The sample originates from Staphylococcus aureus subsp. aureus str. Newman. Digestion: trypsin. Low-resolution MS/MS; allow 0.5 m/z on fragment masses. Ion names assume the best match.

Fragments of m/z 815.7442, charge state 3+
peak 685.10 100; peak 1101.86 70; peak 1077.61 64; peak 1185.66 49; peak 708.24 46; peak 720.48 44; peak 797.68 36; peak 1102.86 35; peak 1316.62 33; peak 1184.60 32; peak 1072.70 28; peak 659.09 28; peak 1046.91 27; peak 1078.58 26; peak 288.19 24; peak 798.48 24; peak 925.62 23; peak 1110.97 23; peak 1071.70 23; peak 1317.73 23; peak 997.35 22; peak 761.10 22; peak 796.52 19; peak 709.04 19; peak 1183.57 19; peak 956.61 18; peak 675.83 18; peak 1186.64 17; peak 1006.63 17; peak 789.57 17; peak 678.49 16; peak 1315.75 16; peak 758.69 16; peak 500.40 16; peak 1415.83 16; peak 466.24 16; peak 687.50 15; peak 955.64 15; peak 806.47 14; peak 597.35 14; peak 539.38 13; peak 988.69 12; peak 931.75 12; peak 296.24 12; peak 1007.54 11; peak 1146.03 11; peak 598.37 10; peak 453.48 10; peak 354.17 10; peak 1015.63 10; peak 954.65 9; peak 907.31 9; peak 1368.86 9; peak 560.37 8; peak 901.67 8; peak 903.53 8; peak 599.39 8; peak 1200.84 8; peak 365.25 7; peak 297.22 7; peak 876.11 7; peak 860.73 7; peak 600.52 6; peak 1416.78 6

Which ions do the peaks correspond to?
354.17 (y3+ +QAK(+8)) | 453.48 (y4+ +V) | 796.52 (y7+ +TEI) | 925.62 (y8+ +E) | 1072.70 (y9+ +F) | 1200.84 (y10+ +Q) | 1368.86 (y12+ +PA) | 685.10 (y12++) | 720.48 (y13++ +A) | 1006.63 (b8+) | 1077.61 (b9+ +A) | 539.38 (b9++) | 687.50 (b12++ +PAQ) | 761.10 (b13++ +F) | 876.11 (b15++ +ET) | 997.35 (b17++ +EI) | 1046.91 (b18++ +V) | 1110.97 (b19++ +Q) | 1146.03 (b20++ +A) | 931.75 (b16-H2O++) | 1101.86 (b19-H2O++) | 678.49 (y6-NH3+ or b12-H2O++) | 1007.54 (b8+ iso1) | 1078.58 (b9+ iso1)

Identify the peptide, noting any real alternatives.
TEYHNLTFAPAQFETEIVQAK(+8) - secure, 99%

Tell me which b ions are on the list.
b8, b9, b12, b13, b15, b17, b18, b19 and b20.

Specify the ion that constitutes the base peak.
mz=685.10; ion=y12++; description=the last 12 residues (PAQFETEIVQAK), charge 2+

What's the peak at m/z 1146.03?
Assignment for m/z 1146.03: b20++, i.e. the first 20 residues (TEYHNLTFAPAQFETEIVQA), charge 2+.